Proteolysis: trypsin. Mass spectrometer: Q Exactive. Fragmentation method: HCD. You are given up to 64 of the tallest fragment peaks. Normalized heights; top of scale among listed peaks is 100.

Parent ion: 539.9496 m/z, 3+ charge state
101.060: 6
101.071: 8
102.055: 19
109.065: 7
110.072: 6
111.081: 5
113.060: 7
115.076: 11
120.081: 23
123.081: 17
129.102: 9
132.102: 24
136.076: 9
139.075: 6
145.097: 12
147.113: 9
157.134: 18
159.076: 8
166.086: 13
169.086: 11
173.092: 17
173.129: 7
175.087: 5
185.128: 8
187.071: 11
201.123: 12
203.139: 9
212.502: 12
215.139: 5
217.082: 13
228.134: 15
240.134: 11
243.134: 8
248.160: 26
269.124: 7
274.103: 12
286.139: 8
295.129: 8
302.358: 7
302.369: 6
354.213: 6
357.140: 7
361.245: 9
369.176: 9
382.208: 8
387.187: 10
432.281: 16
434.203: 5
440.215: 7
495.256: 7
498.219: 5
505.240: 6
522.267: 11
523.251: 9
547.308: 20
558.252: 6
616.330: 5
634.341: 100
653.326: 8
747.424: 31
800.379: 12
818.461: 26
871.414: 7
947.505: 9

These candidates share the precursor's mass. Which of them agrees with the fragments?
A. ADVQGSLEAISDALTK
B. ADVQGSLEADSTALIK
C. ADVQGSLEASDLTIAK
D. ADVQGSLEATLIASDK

A, sequence ADVQGSLEAISDALTK.

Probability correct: 0.99
Ion assignments: imm. Q at 101.071 | imm. E at 102.055 | y1-H2O at 129.102 | y1 at 147.113 | int. AI-CO at 157.134 | a2 at 159.076 | int. SL-CO at 173.129 | int. AI at 185.128 | b2 at 187.071 | int. SL at 201.123 | int. LT at 215.139 | int. VQ at 228.134 | int. LE at 243.134 | y2 at 248.160 | int. SDA at 274.103 | b3 at 286.139 | y3 at 361.245 | int. GSLE at 387.187 | y4 at 432.281 | y5 at 547.308 | b6 at 558.252 | y6-H2O at 616.330 | y6 at 634.341 | b7-H2O at 653.326 | y7 at 747.424 | b8 at 800.379 | y8 at 818.461 | b9 at 871.414 | y9 at 947.505